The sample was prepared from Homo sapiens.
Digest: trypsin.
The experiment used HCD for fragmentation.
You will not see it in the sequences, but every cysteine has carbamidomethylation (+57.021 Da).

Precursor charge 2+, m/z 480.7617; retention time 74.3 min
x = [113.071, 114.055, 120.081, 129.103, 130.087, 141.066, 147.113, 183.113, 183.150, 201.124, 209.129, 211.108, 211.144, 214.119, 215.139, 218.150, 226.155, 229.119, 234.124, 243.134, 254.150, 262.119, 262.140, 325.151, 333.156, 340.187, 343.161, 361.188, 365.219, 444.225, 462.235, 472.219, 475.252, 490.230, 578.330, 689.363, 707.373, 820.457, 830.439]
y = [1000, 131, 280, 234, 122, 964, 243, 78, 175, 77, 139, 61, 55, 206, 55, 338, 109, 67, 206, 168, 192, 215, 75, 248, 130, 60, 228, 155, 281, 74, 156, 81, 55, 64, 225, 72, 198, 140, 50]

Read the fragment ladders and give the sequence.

The precursor m/z of 480.7617 at charge 2+ translates to a neutral mass of 959.509 Da.

Reading from the C-terminal end, the y series starts at water plus a proton (19.018):
y1 147.113: +128.095 = K
y2 218.150: +71.037 = A
y3 365.219: +147.069 = F
y5 578.330: +213.111 = a gap (could be G + R, or N + V, in either order)
y6 707.373: +129.043 = E
y7 820.457: +113.084 = L/I
Final y -> MH+: 140.06 = P with the terminal +43.01

For the b series, read from the N-terminus and start from a proton (1.007):
b1 141.066: +140.059 = P with the terminal +43.01
b2 254.150: +113.084 = L/I

What the steps support is [Carbamyl]-PLE[213.111]FAK; they leave the rest open. L stands for leucine or isoleucine, which have the same mass.

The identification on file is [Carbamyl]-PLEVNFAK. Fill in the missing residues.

VN accounts for the 213.111 gap (calc. 213.111).
Calculated mass 959.508 Da; observed 959.509 Da.

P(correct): 99%
Fragment annotation:
147.113	y1
218.150	y2
365.219	y3
578.330	y5
707.373	y6
820.457	y7
141.066	b1
254.150	b2
129.103	y1-18
130.087	y1-17
201.124	y2-17
462.235	y4-17
689.363	y6-18
113.071	a1
226.155	a2
211.108	internal-EV-18
214.119	internal-VN
215.139	internal-LE-28
229.119	internal-EV
234.124	internal-NF-28
243.134	internal-LE
262.119	internal-NF
325.151	internal-EVN-18
333.156	internal-NFA
343.161	internal-EVN
361.188	internal-VNF
490.230	internal-EVNF
120.081	imm(F)